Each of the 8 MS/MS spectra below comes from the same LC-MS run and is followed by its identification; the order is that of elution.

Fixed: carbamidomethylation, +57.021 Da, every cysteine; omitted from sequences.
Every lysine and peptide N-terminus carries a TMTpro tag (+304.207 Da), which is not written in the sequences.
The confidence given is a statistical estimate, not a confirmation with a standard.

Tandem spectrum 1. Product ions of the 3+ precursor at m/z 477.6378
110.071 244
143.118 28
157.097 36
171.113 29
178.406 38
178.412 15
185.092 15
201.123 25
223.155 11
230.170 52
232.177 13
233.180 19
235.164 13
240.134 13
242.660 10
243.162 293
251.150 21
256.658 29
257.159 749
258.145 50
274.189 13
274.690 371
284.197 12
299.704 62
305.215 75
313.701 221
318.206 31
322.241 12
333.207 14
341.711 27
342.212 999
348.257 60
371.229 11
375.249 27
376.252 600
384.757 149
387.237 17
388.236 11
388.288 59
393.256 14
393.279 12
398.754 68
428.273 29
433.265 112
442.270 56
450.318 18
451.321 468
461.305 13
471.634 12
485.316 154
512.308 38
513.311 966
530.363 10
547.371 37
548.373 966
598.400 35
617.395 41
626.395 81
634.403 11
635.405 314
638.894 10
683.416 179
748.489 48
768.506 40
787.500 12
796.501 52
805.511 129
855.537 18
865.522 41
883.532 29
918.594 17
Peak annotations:
451.321: y1
548.373: y2
274.690: y2(2+)
635.405: y3
318.206: y3(2+)
748.489: y4
805.511: y5
918.594: y6
376.252: b1
513.311: b2
257.159: b2(2+)
626.395: b3
313.701: b3(2+)
683.416: b4
342.212: b4(2+)
796.501: b5
398.754: b5(2+)
883.532: b6
442.270: b6(2+)
530.363: y2-18
617.395: y3-18
787.500: y5-18
333.207: b4-18(2+)
865.522: b6-18
433.265: b6-18(2+)
348.257: a1
485.316: a2
598.400: a3
768.506: a5
855.537: a6
471.634: parent-18(3+)
143.118: internal-LG-28
157.097: internal-SP-28
171.113: internal-LG
185.092: internal-SP
201.123: internal-LS
223.155: internal-HL-28
240.134: internal-GLS-18
251.150: internal-HL
258.145: internal-GLS
284.197: internal-LGL
371.229: internal-LGLS
110.071: imm. H
305.215: cleaved tag
Sequence: AHLGLSPK
Confidence: very high, 99%

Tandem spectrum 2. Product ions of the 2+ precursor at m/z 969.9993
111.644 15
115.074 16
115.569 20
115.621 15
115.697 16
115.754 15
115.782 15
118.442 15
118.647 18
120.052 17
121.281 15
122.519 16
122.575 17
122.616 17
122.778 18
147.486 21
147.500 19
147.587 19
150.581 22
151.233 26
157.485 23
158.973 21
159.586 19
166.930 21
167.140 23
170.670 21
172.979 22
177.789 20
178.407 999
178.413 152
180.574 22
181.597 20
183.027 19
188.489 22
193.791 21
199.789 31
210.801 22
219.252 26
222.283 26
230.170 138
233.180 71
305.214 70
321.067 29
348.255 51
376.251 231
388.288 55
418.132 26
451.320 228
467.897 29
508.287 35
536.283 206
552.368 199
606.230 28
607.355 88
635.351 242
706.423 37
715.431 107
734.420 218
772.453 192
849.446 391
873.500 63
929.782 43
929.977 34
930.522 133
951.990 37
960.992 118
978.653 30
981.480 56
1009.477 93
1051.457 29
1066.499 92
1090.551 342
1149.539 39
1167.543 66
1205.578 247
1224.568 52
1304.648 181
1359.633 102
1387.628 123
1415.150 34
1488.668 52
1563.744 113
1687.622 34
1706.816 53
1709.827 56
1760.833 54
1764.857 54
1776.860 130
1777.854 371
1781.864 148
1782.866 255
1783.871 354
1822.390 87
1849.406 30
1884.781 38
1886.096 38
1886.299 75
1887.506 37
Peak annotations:
451.320: y1
552.368: y2
715.431: y3
772.453: y4
873.500: y5
930.522: y6
1090.551: y7
1205.578: y8
1304.648: y9
1563.744: y11
376.251: b1
536.283: b2
635.351: b3
734.420: b4
849.446: b5
1009.477: b6
1066.499: b7
1167.543: b8
1224.568: b9
1387.628: b10
1488.668: b11
1149.539: b8-18
348.255: a1
508.287: a2
607.355: a3
706.423: a4
981.480: a6
1359.633: a10
960.992: parent-18(2+)
305.214: cleaved tag
Sequence: ACVVDCGTGYTK
Confidence: very high, 99%

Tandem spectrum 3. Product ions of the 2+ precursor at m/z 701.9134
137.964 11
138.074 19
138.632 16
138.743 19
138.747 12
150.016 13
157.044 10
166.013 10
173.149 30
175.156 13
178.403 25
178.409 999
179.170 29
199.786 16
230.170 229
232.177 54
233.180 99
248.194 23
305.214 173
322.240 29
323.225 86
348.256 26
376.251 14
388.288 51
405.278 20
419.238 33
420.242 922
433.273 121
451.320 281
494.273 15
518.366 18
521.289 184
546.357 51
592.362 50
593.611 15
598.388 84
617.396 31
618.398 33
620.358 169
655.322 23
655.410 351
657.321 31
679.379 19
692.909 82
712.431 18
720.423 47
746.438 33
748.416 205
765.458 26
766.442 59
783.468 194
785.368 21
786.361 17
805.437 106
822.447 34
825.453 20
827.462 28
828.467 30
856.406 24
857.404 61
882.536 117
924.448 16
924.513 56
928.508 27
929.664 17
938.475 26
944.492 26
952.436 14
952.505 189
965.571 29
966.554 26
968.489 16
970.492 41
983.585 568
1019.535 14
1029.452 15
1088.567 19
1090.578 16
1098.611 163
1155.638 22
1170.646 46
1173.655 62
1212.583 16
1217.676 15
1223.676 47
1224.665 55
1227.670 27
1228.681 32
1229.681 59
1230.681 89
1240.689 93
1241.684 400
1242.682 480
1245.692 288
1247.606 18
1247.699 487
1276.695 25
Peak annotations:
451.320: y1
598.388: y2
655.410: y3
783.468: y4
882.536: y5
983.585: y6
420.242: b1
521.289: b2
620.358: b3
748.416: b4
805.437: b5
952.505: b6
765.458: y4-18
766.442: y4-17
965.571: y6-18
966.554: y6-17
592.362: a3
720.423: a4
924.513: a6
692.909: parent-18(2+)
305.214: cleaved tag
Sequence: N[+0.9840]TVQGFK
Confidence: very high, 99%

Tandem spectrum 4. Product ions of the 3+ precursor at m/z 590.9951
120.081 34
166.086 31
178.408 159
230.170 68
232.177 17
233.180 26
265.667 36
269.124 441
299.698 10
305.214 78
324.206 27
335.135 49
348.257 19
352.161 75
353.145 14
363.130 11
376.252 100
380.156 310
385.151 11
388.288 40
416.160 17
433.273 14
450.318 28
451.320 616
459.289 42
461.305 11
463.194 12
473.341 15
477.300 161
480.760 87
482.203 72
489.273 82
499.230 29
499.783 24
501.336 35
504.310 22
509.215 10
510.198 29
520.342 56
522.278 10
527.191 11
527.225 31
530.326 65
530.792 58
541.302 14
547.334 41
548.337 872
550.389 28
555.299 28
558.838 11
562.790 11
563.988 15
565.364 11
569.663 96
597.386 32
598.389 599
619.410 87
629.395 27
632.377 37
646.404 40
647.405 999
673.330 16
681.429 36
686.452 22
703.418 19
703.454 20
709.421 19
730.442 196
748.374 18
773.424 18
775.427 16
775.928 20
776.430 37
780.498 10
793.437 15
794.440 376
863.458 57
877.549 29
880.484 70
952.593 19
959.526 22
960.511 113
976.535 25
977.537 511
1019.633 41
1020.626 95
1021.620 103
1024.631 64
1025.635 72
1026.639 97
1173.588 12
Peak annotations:
451.320: y1
598.389: y2
299.698: y2(2+)
880.484: y5
977.537: y6
489.273: y6(2+)
562.790: y7(2+)
376.252: b1
477.300: b2
548.337: b3
647.405: b4
794.440: b5
1173.588: b9
709.421: y3-17
863.458: y5-17
959.526: y6-18
960.511: y6-17
480.760: y6-17(2+)
530.792: y7-64(2+)
459.289: b2-18
530.326: b3-18
629.395: b4-18
730.442: b5-64
776.430: b5-18
348.257: a1
520.342: a3
619.410: a4
569.663: parent-64(3+)
380.156: internal-PD[-18.0106]GQ
527.225: internal-PD[-18.0106]GQF
120.081: imm. F
305.214: cleaved tag
Sequence: ATAVM[+15.9949]PD[-18.0106]GQFK
Confidence: high, 90%

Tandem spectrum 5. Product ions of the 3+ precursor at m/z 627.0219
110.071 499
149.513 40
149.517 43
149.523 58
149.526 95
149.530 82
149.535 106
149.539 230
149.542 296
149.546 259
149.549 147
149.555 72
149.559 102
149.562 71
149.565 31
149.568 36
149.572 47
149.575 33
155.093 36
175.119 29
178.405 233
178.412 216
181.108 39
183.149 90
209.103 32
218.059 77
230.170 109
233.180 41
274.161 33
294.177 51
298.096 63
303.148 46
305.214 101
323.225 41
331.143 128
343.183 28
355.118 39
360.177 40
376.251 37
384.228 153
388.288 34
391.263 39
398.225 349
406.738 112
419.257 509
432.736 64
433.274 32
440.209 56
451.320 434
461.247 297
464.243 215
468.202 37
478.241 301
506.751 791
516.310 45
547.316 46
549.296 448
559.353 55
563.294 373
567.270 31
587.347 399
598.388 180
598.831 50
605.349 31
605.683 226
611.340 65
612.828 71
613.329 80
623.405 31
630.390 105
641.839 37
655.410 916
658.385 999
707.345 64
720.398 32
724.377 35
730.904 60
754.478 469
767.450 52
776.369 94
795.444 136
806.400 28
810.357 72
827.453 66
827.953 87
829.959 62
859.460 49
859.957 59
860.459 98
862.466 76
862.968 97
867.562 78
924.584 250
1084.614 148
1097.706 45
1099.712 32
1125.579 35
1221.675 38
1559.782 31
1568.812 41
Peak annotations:
451.320: y1
598.388: y2
655.410: y3
754.478: y4
867.562: y5
924.584: y6
1084.614: y7
1221.675: y8
611.340: y8(2+)
730.904: y11(2+)
419.257: b1
516.310: b2
587.347: b3
658.385: b4
795.444: b5
398.225: b5(2+)
478.241: b6(2+)
506.751: b7(2+)
1125.579: b8
563.294: b8(2+)
612.828: b9(2+)
391.263: a1
559.353: a3
630.390: a4
767.450: a5
181.108: internal-AH-28
209.103: internal-AH
218.059: internal-CG
298.096: internal-HC
331.143: internal-CGL
355.118: internal-HCG
468.202: internal-HCGL
110.071: imm. H
305.214: cleaved tag
613.329: b9(2+) M+1
Sequence: NPAAHCGLVGFK
Confidence: very high, 99%

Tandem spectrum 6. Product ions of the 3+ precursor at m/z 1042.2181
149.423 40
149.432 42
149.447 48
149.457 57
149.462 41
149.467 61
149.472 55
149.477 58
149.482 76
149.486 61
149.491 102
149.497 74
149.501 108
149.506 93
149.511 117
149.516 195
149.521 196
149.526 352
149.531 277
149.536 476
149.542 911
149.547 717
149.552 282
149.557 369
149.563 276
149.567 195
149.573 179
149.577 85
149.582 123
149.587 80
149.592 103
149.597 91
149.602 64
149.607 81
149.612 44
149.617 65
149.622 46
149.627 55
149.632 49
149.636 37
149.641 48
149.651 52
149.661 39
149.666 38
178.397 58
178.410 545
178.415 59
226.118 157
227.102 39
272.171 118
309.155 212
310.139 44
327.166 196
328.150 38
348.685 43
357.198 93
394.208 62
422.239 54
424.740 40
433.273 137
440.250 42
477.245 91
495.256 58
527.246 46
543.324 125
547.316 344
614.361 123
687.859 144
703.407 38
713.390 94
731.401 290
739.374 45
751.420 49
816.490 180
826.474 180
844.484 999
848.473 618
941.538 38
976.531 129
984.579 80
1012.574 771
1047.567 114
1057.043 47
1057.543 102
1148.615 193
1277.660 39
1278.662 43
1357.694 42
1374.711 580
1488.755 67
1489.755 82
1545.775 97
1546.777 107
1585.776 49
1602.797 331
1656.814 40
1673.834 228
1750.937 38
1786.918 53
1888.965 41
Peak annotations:
272.171: y2
543.324: y5
614.361: y6
751.420: y7
848.473: y8
424.740: y8(2+)
976.531: y9
1047.567: y10
1148.615: y11
1277.660: y12
1374.711: y13
687.859: y13(2+)
1488.755: y14
1545.775: y15
1602.797: y16
1673.834: y17
1786.918: y18
1057.043: y21(2+)
433.273: b1
547.316: b2
731.401: b4
844.484: b5
941.538: b6
1012.574: b7
1750.937: b15
1357.694: y13-17
1585.776: y16-17
1656.814: y17-17
713.390: b4-18
826.474: b5-18
703.407: a4
816.490: a5
984.579: a7
226.118: internal-PQ
227.102: internal-PE
309.155: internal-PQT-18
310.139: internal-PET-18
327.166: internal-PQT
328.150: internal-PET
394.208: internal-PAPQ
440.250: internal-PQTL
495.256: internal-PAPQT
527.246: internal-PETAQ
1057.543: y21(2+) M+1
1278.662: y12 M+1
1489.755: y14 M+1
1546.777: y15 M+1
Sequence: QNPSLPAPQTLAGGNPETAQPHAGTLPR
Confidence: very high, 99%

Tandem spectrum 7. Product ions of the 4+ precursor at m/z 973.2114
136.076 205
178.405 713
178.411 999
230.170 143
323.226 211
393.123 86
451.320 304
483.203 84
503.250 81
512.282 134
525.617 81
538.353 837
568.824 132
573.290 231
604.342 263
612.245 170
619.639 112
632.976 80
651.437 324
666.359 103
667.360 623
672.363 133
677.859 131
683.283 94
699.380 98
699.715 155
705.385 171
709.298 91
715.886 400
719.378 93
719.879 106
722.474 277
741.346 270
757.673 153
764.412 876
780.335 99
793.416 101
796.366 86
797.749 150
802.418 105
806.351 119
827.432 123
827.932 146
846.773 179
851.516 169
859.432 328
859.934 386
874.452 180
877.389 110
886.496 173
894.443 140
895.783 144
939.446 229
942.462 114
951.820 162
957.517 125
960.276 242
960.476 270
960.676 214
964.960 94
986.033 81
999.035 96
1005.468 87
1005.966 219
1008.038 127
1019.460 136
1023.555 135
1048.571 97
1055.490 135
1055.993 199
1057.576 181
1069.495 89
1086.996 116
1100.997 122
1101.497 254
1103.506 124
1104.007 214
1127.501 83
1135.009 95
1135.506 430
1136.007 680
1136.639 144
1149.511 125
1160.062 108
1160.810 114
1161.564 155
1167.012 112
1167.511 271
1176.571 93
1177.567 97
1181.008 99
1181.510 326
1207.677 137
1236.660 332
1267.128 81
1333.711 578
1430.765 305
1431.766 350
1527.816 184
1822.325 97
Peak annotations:
451.320: y1
538.353: y2
651.437: y3
722.474: y4
851.516: y5
1236.660: y8
1333.711: y9
667.360: y9(2+)
1430.765: y10
715.886: y10(2+)
1527.816: y11
764.412: y11(2+)
1005.966: y14(2+)
886.496: b5
1023.555: b6
512.282: b6(2+)
1136.639: b7
568.824: b7(2+)
1207.677: b8
604.342: b8(2+)
677.859: b9(2+)
859.432: b12(2+)
573.290: b12(3+)
939.446: b13(2+)
1019.460: b14(2+)
1100.997: b15(2+)
1181.008: b16(2+)
719.378: b10-18(2+)
483.203: internal-PPCQ
612.245: internal-PPCQE
683.283: internal-PPCQEA
709.298: internal-PPPCQE
136.076: imm. Y
719.879: b10-18(2+) M+1
859.934: b12(2+) M+1
1101.497: b15(2+) M+1
1181.510: b16(2+) M+1
1431.766: y10 M+1
Sequence: TLTHEHLAM[+15.9949]TFDCCYCPPPPCQEAISK isolated at M+2
Confidence: very high, 99%

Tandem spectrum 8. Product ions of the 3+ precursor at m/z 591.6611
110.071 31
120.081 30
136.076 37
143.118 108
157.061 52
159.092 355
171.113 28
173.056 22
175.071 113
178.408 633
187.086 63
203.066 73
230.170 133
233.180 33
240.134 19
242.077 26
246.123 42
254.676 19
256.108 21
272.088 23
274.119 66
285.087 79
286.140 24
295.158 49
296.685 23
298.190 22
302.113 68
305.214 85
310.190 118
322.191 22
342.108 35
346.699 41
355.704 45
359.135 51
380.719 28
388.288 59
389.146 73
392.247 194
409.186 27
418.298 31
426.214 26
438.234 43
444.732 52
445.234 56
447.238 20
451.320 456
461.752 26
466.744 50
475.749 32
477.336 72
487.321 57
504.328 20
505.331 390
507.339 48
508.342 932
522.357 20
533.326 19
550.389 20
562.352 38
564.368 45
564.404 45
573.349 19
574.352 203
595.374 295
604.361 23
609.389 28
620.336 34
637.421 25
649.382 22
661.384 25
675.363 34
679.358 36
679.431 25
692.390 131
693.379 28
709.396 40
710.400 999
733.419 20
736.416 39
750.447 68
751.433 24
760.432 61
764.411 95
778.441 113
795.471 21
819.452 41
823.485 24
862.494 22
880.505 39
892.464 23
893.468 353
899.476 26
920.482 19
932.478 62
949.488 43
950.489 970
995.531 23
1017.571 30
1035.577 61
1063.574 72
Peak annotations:
451.320: y1
508.342: y2
254.676: y2(2+)
595.374: y3
298.190: y3(2+)
710.400: y4
355.704: y4(2+)
823.485: y5
880.505: y6
995.531: y7
392.247: b1
505.331: b2
778.441: b4
893.468: b5
950.489: b6
1063.574: b7
692.390: y4-18
693.379: y4-17
346.699: y4-18(2+)
862.494: y6-18
487.321: b2-18
574.352: b3-18
760.432: b4-18
932.478: b6-18
477.336: a2
564.368: a3
750.447: a4
1035.577: a7
143.118: internal-GL-28
171.113: internal-GL
173.056: internal-DG
175.071: internal-DS-28
203.066: internal-DS
246.123: internal-SW-28
256.108: internal-SW-18
274.119: internal-SW
286.140: internal-DGL
302.113: internal-WD
359.135: internal-WDG
389.146: internal-SWD
159.092: imm. W
305.214: cleaved tag
Sequence: SISWDGLDSGK
Confidence: very high, 99%

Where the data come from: The sample was taken from Homo sapiens. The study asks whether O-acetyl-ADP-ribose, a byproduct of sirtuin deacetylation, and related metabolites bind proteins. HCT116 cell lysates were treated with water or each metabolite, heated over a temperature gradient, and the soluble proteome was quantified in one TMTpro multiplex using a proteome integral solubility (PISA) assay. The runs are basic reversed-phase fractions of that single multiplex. Recorded for this sample: strain: HCT116; material: cell lysate; extract: soluble fraction after 48-58 °C heat gradient; multiplexed treatments: water control, O-acetyl-ADP-ribose, ADP-ribose, nicotinamide, NAD, AMP (1 mM each). The peptides result from digestion with trypsin. Fragment spectra were generated by HCD and measured on Orbitrap Fusion Lumos.